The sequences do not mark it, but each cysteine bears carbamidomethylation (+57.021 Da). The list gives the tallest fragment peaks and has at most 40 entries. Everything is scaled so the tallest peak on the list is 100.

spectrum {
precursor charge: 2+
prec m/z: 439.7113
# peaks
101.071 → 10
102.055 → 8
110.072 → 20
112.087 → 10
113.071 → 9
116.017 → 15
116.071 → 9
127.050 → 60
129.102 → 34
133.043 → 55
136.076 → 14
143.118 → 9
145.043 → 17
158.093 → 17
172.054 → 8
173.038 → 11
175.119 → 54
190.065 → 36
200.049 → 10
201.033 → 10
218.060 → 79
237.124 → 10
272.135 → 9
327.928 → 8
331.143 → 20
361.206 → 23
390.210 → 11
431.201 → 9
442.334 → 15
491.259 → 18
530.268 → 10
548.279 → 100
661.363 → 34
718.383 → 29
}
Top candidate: CGLGTTNR (confidence 0.99)
Theoretical neutral mass: 877.4076 Da; Protein match: Polymeric immunoglobulin receptor (Pigr, P15083); Order not fixed by the main ion series: T6-N7
Fragment matches: {"Imm-R-NH3": 112.087, "a1": 133.043, "y1-NH3": 158.093, "y1": 175.119, "a2": 190.065, "b2-H2O": 200.049, "b2": 218.060, "y2-NH3": 272.135, "b3": 331.143, "y3": 390.210, "prec-NH3²⁺": 431.201, "y4": 491.259, "y5-H2O": 530.268, "y5": 548.279, "y6": 661.363, "y7": 718.383}

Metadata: Taxon: Rattus norvegicus. Recorded for this sample: method: nanoLC-MS/MS, data-dependent acquisition, label-free. Digestion was done with trypsin.